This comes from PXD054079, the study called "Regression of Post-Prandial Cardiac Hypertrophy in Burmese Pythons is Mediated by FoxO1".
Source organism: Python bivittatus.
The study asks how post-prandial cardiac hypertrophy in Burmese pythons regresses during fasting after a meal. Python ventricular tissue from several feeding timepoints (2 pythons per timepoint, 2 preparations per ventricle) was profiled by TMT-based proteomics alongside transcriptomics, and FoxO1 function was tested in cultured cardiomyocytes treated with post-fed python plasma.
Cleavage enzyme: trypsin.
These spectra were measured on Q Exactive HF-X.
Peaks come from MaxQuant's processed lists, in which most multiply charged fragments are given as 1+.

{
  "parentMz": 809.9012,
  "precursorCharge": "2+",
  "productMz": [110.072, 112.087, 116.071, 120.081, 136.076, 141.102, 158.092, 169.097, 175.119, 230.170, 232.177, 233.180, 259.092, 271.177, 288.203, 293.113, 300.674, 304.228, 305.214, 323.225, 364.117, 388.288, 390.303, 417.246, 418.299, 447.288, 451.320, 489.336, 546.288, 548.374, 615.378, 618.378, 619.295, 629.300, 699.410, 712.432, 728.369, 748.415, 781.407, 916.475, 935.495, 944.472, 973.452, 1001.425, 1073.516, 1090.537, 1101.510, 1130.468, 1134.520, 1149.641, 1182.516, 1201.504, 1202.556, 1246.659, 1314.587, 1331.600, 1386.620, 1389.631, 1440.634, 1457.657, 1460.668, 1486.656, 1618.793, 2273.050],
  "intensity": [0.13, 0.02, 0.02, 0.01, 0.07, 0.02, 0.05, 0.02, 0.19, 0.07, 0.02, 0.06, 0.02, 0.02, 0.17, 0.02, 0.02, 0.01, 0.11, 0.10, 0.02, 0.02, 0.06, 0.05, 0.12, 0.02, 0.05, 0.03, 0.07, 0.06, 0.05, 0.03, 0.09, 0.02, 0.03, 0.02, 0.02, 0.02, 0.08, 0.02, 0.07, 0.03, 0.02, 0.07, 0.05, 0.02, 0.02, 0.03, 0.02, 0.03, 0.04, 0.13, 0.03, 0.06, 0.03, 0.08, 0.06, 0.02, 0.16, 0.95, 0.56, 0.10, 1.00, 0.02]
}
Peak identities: y1 at 175.119, y2 at 288.203, y3 at 417.246, y4 at 546.288, y7 at 1001.425, y8 at 1130.468, y9 at 1201.504, b1 at 418.299, b2 at 489.336, b3 at 618.378, b4 at 781.407, b5 at 944.472, b6 at 1073.516, b7 at 1202.556, b8 at 1331.600, y1-NH3 at 158.092, y2-NH3 at 271.177, a1 at 390.303, a5 at 916.475, parent at 1618.793, int(AEM[+31.9898]) at 364.117, immonium R-NH3 at 112.087, immonium Y at 136.076, intact tag at 305.214
Proposed peptide: [+304.2071]-IAEM[+31.9898]YEEELR
Match probability: 0.90
Modified residues: a TMTpro tag on the N-terminus and dioxidation on M4
Molecular formula: C63[13C]7H112N14[15N]2O25S
Calculated monoisotopic mass: 1617.7881 Da
Share of listed intensity explained: 45%
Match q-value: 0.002
Protein's organism: Python bivittatus
Measured neutral mass: 1617.788 Da
Order not shown by the fragments: none